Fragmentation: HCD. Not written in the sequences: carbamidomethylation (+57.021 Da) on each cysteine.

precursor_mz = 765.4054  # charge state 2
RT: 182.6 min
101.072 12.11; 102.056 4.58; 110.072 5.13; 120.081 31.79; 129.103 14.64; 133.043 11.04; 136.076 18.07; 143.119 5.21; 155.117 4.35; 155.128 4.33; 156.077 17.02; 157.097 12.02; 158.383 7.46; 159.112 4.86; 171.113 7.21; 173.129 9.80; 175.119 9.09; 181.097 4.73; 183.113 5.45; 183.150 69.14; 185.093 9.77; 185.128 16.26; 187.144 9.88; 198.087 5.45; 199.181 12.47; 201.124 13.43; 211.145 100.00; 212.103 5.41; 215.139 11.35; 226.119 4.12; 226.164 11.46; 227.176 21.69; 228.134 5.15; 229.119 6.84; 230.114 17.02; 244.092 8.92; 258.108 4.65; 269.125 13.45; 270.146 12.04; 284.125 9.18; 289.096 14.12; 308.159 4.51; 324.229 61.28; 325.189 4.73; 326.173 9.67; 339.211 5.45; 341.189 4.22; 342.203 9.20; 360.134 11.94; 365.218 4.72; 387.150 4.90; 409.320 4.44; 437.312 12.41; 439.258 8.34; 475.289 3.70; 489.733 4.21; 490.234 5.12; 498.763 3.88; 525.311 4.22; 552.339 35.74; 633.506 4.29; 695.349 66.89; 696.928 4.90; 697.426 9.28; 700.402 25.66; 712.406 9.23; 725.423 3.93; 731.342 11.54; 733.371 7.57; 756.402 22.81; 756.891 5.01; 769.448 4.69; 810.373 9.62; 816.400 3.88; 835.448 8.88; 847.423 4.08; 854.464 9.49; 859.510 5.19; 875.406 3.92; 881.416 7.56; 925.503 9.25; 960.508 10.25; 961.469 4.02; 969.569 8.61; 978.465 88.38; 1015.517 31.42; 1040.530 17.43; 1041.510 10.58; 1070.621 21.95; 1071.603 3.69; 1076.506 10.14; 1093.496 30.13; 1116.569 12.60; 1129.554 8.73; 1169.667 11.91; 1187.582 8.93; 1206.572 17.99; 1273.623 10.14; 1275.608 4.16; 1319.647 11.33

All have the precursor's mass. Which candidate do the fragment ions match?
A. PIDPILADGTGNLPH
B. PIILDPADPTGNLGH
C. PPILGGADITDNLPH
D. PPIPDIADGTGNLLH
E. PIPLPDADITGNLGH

Answer: B
The counts of b and y ions that match are 8 for A, 14 for B, 1 for C, 1 for D and 3 for E.

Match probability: 99%
Peaks accounted for: 110.072 is immonium H | 143.119 is internal LG-CO | 156.077 is y1 | 171.113 is internal LG | 183.150 is a2 | 199.181 is internal II-CO | 201.124 is internal LD-CO | 211.145 is b2 | 227.176 is internal II | 228.134 is internal NL | 229.119 is internal LD | 284.125 is internal DPA | 324.229 is b3 | 326.173 is internal LDP | 342.203 is internal ILD | 409.320 is a4 | 437.312 is b4 | 439.258 is internal ILDP | 489.733 is y10^2 | 490.234 is y10^2 13C | 552.339 is b5 | 695.349 is y7 | 756.402 is precursor-H2O^2 | 756.891 is precursor-NH3^2 | 810.373 is y8 | 835.448 is b8 | 881.416 is y9 | 978.465 is y10 | 1093.496 is y11 | 1187.582 is b12-NH3 | 1206.572 is y12 | 1319.647 is y13